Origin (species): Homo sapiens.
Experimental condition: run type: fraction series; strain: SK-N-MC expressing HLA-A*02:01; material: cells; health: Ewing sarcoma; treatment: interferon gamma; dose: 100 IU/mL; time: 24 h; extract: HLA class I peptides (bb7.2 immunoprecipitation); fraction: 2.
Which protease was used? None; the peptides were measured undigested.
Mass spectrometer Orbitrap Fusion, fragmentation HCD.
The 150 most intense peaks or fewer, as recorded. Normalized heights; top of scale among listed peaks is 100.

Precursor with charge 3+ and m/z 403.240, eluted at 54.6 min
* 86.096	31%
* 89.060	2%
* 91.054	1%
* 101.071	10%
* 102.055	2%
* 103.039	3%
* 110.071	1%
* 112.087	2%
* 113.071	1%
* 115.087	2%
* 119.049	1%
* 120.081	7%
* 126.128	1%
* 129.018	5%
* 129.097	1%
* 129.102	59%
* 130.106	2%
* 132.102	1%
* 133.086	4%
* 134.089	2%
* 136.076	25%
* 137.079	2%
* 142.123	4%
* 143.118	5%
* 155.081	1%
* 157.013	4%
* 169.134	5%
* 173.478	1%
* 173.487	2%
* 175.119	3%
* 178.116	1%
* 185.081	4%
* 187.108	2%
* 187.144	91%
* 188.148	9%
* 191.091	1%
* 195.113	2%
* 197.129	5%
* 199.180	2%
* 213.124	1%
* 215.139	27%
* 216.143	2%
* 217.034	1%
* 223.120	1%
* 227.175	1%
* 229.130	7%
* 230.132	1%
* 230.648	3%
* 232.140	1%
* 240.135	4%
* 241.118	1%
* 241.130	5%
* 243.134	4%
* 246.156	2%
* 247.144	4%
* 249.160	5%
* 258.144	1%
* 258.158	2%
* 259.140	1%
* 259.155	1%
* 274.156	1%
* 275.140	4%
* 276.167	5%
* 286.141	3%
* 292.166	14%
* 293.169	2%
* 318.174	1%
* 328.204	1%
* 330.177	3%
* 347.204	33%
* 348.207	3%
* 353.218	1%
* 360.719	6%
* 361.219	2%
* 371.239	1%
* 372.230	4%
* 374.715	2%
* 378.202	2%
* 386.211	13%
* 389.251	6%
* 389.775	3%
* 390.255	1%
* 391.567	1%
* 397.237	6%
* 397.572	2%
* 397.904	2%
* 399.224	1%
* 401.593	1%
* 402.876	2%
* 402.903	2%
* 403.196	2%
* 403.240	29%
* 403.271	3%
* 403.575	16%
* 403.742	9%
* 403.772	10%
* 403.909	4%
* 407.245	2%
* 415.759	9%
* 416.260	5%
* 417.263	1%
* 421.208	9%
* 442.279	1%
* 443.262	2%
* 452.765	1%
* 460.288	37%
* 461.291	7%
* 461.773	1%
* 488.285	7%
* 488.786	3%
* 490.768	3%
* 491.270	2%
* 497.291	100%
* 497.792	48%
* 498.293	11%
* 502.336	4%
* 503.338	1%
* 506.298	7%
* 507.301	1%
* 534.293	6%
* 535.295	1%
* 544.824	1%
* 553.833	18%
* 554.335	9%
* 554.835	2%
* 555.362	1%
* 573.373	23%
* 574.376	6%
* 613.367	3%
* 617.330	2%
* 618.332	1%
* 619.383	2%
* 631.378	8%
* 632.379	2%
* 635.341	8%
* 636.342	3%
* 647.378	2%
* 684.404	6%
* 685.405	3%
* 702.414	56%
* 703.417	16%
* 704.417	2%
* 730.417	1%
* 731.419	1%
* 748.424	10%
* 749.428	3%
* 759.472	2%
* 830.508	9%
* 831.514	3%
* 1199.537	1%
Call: TLYKEILTRA, confident
Intensity explained: 74%
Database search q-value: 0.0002
Precursor neutral mass: 1206.698 Da
Ion assignments:
y2+ 246.156
y3+ 347.204
y4+ 460.288
y4++ 230.648
y5+ 573.373
y6+ 702.414
y7+ 830.508
y7++ 415.759
y8++ 497.291
y9++ 553.833
b2+ 215.139
b3+ 378.202
b4+ 506.298
b5+ 635.341
b5++ 318.174
b6+ 748.424
b6++ 374.715
y2-NH3+ 229.130
y3-NH3+ 330.177
y4-H2O+ 442.279
y4-NH3+ 443.262
y5-H2O+ 555.362
y6-H2O+ 684.404
y7-NH3++ 407.245
y9-H2O++ 544.824
b2-H2O+ 197.129
b4-H2O+ 488.285
b5-H2O+ 617.330
b6-H2O+ 730.417
a2+ 187.144
precursor-H2O+++ 397.237
precursor+++ 403.240
int. IL-CO 199.180
int. IL 227.175
int. KE-H2O 240.135
int. EI 243.134
int. KE 258.144
int. TR 258.158
int. YK 292.166
int. LTR 371.239
int. YKE-H2O 403.196
int. YKE 421.208
int. LYKE 534.293
Imm-L/I 86.096
Imm-E 102.055
Imm-R-NH3 112.087
Imm-Y 136.076
Imm-Y iso1 137.079
a2+ iso1 188.148
b2+ iso1 216.143
y2-NH3+ iso1 230.132
int. YK iso1 293.169
y3+ iso1 348.207
precursor-H2O+++ iso1 397.572
precursor-H2O+++ iso2 397.904
precursor+++ iso1 403.575
precursor+++ iso2 403.909
y7++ iso1 416.260
y4+ iso1 461.291
y8++ iso1 497.792
y8++ iso2 498.293
b4+ iso1 507.301
int. LYKE iso1 535.295
y9++ iso1 554.335
y9++ iso2 554.835
y5+ iso1 574.376
b5-H2O+ iso1 618.332
b5+ iso1 636.342
y6-H2O+ iso1 685.405
y6+ iso1 703.417
y6+ iso2 704.417
b6+ iso1 749.428
y7+ iso1 831.514